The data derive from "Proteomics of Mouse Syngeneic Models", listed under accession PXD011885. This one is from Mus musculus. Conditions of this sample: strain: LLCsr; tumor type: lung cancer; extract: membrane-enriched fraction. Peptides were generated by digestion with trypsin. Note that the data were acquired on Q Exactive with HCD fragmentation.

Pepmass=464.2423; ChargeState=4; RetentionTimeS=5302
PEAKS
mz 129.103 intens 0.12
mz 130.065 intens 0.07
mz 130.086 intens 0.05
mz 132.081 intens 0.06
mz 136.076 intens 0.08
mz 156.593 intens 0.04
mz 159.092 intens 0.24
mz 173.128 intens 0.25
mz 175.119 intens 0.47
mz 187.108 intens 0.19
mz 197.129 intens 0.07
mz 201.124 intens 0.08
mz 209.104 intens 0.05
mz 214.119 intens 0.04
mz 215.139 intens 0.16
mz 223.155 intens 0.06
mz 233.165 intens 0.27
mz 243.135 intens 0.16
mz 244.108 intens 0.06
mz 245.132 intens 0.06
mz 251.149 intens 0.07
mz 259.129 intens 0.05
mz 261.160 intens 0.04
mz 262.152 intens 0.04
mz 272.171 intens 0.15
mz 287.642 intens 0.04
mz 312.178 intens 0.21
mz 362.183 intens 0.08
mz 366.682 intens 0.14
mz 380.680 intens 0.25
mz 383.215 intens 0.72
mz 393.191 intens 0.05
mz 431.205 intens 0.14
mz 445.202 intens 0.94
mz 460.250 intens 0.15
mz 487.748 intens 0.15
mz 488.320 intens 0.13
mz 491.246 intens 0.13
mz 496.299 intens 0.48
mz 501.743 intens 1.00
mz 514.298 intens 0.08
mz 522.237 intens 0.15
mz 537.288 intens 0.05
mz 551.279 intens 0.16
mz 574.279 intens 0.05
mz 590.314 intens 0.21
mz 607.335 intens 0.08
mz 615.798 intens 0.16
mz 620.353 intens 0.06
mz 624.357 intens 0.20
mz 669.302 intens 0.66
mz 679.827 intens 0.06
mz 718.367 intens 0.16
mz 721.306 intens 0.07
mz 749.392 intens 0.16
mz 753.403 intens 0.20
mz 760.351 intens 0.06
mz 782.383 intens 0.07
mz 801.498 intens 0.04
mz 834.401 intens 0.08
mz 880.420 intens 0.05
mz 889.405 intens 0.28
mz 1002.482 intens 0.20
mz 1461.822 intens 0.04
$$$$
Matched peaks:
  156.593 y(2)++
  159.092 Imm-W
  175.119 y(1)
  209.104 int(AH)
  215.139 int(LE-CO)
  223.155 a(2)
  243.135 int(LE)
  244.108 int(GW)
  251.149 b(2)
  259.129 b(4)++
  287.642 b(5)++
  312.178 y(2)
  362.183 b(3)-H2O
  380.680 b(6)++
  383.215 y(3)
  445.202 b(7)++
  491.246 b(12)+++
  496.299 y(4)
  501.743 b(8)++
  551.279 b(9)++
  574.279 b(5)
  607.335 y(5)-NH3
  615.798 b(10)++
  624.357 y(5)
  679.827 b(11)++
  753.403 y(6)
  760.351 b(6)
  889.405 b(7)
  1002.482 b(8)
Leading candidate: HLEHGWELVEQLAHR, confident
Precursor error: +3.7 ppm; Matched intensity: 61%; Bonds covered: 12 of 14; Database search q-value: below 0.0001; Protein's organism: Mus musculus; Measured neutral mass: 1852.940 Da; Order not fixed by the main ion series: H1-L2, E3-H4